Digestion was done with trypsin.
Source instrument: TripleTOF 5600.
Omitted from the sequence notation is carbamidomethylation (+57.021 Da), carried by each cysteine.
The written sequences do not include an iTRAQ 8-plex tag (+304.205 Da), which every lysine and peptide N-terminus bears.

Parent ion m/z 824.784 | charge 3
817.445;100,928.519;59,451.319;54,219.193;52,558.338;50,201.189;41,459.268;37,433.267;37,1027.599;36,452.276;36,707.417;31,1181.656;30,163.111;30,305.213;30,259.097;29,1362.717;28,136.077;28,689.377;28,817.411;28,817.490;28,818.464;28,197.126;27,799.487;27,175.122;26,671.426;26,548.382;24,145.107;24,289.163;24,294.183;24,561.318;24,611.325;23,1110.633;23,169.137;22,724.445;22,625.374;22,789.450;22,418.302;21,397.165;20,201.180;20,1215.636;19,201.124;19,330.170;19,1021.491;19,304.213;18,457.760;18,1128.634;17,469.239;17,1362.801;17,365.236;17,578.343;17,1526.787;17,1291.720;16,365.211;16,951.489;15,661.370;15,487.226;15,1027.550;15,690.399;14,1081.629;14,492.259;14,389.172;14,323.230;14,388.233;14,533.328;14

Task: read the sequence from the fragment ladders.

The precursor sits at m/z 824.784 with charge 3+, so the neutral mass is 2471.330 Da.

Series: y; read from: C-terminus; start: water plus a proton (19.018):
y1 175.122: +156.104 = R
y2 289.163: +114.041 = N
y3 388.233: +99.070 = V
y4 459.268: +71.035 = A
y5 558.338: +99.070 = V
y6 671.426: +113.088 = L/I
y7 799.487: +128.061 = Q
y8 928.519: +129.032 = E
y9 1027.599: +99.080 = V
y10 1128.634: +101.035 = T
y12 1362.717: +234.083 = perhaps A + Y, or F + S, or M(+15.99) + S (order unknown)
The last y ion falls 1109.62 short of MH+, which corresponds to a stretch that the mass alone does not identify

b ladder as read from the N-terminus, with a proton (1.007) as the base:
b1 433.267: +432.260 = Q with the terminal +304.21
b3 689.377: +256.110 = a gap consistent with Q + Q
b4 817.445: +128.068 = Q
b? 1110.633: +293.188 = a stretch that the mass alone does not identify
b? 1181.656: +71.023 = A

Given the precursor mass, the b ion at 1181.656 and the y ion at 1128.634 break bonds that are 163.05 apart: Y

Reading, N- to C-terminus: Q[256.110]Q[293.188]AYTVEQLVAVNR (unresolved stretches are given as masses). Read L as L or I.

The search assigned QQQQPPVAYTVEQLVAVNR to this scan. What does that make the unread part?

256.110 = QQ (calculated 256.117)
293.188 = PPV (calculated 293.174)
The peptide's calculated mass is 2471.344 Da.

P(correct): 99%
Fragment assignments:
m/z 175.122: y(1)+
m/z 289.163: y(2)+
m/z 388.233: y(3)+
m/z 459.268: y(4)+
m/z 558.338: y(5)+
m/z 671.426: y(6)+
m/z 799.487: y(7)+
m/z 928.519: y(8)+
m/z 1027.599: y(9)+
m/z 1128.634: y(10)+
m/z 1291.720: y(11)+
m/z 1362.717: y(12)+
m/z 433.267: b(1)+
m/z 689.377: b(3)+
m/z 817.445: b(4)+
m/z 1110.633: b(7)+
m/z 1181.656: b(8)+
m/z 533.328: a(2)+
m/z 789.450: a(4)+
m/z 294.183: int. PPV
m/z 136.077: Y immonium
m/z 305.213: whole tag